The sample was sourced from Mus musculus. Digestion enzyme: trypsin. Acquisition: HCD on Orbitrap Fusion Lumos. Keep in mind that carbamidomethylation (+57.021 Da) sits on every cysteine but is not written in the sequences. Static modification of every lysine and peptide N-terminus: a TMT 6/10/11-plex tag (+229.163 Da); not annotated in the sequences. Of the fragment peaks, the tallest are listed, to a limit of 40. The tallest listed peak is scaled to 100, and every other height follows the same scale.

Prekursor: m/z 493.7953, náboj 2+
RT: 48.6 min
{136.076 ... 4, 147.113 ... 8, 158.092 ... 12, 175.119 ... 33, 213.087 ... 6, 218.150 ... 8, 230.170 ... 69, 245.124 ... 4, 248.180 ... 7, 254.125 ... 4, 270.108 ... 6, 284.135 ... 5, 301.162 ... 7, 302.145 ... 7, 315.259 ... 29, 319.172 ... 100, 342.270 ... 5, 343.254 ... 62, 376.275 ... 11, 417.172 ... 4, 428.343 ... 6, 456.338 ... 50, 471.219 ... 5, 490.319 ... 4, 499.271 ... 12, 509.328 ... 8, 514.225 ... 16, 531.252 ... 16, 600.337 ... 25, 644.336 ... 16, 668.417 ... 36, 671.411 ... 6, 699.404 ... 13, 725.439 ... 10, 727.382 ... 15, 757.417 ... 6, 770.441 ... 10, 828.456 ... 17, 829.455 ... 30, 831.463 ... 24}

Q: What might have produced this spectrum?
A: ILPDGSR
Chance of being right: 0.98

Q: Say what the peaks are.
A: y1-NH3 at 158.092; y1 at 175.119; int(PD) at 213.087; tag ion at 230.170; y2-NH3 at 245.124; int(PDG) at 270.108; y3-H2O at 301.162; y3-NH3 at 302.145; a1 at 315.259; y3 at 319.172; b1 at 343.254; y4-NH3 at 417.172; a2 at 428.343; b2 at 456.338; y5-NH3 at 514.225; y5 at 531.252; y6 at 644.336; b4 at 668.417; b5 at 725.439

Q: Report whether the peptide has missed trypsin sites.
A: There are none.